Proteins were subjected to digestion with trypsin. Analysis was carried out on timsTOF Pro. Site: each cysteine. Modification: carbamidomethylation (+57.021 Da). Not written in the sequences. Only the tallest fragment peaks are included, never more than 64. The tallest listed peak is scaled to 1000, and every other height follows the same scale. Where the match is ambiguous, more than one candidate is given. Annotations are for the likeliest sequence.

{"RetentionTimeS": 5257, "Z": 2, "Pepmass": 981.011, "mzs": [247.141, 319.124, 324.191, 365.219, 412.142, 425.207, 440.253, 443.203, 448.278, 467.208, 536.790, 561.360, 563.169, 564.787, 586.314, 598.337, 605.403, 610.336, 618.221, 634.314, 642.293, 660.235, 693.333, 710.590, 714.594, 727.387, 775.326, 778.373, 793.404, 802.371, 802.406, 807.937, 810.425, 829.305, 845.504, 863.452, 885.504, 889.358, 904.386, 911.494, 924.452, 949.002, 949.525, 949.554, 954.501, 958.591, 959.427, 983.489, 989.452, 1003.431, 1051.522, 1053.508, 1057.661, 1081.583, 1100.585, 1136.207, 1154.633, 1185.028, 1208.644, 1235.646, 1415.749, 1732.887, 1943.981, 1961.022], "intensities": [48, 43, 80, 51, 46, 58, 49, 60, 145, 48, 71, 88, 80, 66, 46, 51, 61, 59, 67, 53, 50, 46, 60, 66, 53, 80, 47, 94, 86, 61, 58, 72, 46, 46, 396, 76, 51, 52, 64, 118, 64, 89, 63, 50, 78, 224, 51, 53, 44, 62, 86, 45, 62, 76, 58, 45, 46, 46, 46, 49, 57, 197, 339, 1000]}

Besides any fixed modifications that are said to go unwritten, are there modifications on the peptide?
Yes, specifically oxidation on M4.

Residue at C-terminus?
Lysine (K).

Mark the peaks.
y4 448.278, y5 +L 561.360, y8 +GQV 845.504, y9 +I 958.591, y10 +V 1057.661, y13 +NDE 1415.749, y15^2+ +M[Oxidation]G 810.425, y16 +L 1732.887, b7 775.326, b8 +E 904.386, b9 +V 1003.431, b3-H2O 324.191, b6-H2O 642.293, precursor 1961.022

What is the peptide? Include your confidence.
#1 EVLM[Oxidation]GNDEVIGQVLSTLK: very high

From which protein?
V-type proton ATPase subunit S1 (ATP6AP1, P40682), residues 191 to 208.